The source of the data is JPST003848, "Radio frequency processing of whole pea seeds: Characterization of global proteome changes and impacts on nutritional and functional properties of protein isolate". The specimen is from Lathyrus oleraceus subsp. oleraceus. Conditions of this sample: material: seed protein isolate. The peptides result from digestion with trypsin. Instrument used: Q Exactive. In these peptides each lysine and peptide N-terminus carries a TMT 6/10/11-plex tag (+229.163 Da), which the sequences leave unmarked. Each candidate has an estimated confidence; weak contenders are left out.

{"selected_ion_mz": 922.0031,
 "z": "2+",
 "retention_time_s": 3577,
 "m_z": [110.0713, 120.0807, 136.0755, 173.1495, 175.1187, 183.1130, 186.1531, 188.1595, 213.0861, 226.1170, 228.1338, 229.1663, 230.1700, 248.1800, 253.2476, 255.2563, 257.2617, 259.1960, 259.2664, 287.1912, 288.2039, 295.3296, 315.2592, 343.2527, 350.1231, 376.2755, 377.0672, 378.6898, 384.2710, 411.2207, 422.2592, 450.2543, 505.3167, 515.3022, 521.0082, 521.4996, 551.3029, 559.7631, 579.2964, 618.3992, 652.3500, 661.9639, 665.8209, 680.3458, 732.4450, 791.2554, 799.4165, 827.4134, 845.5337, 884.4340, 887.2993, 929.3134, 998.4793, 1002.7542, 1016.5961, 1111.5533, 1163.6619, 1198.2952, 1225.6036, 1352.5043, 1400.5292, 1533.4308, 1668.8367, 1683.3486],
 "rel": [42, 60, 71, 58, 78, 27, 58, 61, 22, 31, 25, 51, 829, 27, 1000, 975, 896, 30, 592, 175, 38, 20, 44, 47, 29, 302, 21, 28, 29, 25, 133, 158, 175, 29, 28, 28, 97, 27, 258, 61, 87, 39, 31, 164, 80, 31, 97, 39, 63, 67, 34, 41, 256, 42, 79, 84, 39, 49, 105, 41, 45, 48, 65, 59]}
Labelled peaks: {"376.2755": "y1 +K", "505.3167": "y2 +E", "618.3992": "y3 +I", "732.4450": "y4 +N", "845.5337": "y5 +L", "1016.5961": "y7 +GN", "1163.6619": "y8 +F", "287.1912": "b1 +G", "450.2543": "b2 +Y", "579.2964": "b3 +E", "680.3458": "b4 +T", "827.4134": "b5 +F", "884.4340": "b6 +G", "998.4793": "b7 +N", "1111.5533": "b8 +L", "1225.6036": "b9 +N", "259.1960": "a1", "422.2592": "a2", "551.3029": "a3", "652.3500": "a4", "799.4165": "a5", "120.0807": "imm. F", "136.0755": "imm. Y", "230.1700": "cleaved tag"}
Assignment: GYETFGNLNIEK
Match probability: 80%
Not ruled out: GYETFGNINIEK, probability 15%
The sequence fits with Ile and with Leu.
Precursor neutral mass: 1841.992 Da